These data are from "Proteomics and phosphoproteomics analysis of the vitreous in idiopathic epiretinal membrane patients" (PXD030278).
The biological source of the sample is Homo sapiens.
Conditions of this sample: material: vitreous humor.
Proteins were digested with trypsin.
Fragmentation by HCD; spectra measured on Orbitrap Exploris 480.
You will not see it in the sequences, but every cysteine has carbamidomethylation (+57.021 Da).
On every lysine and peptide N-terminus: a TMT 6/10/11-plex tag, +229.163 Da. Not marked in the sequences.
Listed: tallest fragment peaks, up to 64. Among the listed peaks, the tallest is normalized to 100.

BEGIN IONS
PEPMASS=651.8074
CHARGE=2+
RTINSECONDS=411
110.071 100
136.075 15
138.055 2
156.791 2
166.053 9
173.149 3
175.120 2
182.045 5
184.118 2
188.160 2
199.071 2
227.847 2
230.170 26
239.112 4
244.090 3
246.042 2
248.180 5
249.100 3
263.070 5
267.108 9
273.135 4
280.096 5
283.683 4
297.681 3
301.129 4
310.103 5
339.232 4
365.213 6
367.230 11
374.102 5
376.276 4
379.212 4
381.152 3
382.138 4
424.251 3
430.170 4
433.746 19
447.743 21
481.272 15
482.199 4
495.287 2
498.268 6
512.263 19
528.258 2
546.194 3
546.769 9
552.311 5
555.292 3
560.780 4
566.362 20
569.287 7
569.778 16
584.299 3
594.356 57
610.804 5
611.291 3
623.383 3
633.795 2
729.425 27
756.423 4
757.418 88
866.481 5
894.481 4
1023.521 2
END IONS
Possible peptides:
  HGGLYHENM(+15.99) (99%)
Modifications: oxidation on M9 | Monoisotopic mass: 1301.6026 Da | Mass error: -1.8 ppm | Matched intensity: 77% | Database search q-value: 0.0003 | Source protein: Complement factor H (CFH, P08603) | Position in protein: 332-340 | Species: Homo sapiens | Specificity: one end was not made by the enzyme | Order taken from the database: none
Peak identities: 110.071 = immonium H | 136.075 = immonium Y | 166.053 = y1 | 230.170 = tag ion | 239.112 = int HE-CO | 249.100 = int HE-H2O | 263.070 = y2-NH3 | 267.108 = int HE | 273.135 = int YH-CO | 280.096 = y2 | 297.681 = b4 2+ | 301.129 = int YH | 339.232 = a1 | 367.230 = b1 | 379.212 = b5 2+ | 381.152 = int HEN | 424.251 = b2 | 430.170 = int YHE | 447.743 = b6 2+ | 481.272 = b3 | 482.199 = y4-CH4SO | 512.263 = b7 2+ | 546.194 = y4 | 566.362 = a4 | 569.287 = b8 2+ | 594.356 = b4 | 729.425 = a5 | 757.418 = b5 | 866.481 = a6 | 894.481 = b6 | 1023.521 = b7